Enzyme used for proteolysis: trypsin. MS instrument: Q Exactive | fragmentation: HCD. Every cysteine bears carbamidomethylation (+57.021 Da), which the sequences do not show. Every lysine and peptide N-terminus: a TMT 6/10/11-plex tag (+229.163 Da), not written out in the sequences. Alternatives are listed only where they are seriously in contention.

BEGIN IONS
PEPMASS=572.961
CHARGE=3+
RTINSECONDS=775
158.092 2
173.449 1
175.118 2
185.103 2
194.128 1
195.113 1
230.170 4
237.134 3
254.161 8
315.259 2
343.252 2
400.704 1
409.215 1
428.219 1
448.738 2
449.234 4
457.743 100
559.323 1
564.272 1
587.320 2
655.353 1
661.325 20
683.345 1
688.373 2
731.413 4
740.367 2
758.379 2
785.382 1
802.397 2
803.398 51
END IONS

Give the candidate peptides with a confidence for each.
1. IDETDPRPSSSAGR, 0.99

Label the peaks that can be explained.
m/z 457.74: y9++
m/z 803.40: b5+
m/z 661.33: y7+
m/z 254.16: int. PR
m/z 449.23: y9-NH3++
m/z 230.17: intact tag
m/z 688.37: b4+
m/z 343.25: b1+
m/z 175.12: y1+
m/z 587.32: b3+
m/z 315.26: a1+
m/z 448.74: y9-H2O++
m/z 158.09: y1-NH3+
m/z 409.22: y8++
m/z 564.27: y6+
m/z 400.70: y8-NH3++
m/z 559.32: a3+
m/z 785.38: b5-H2O+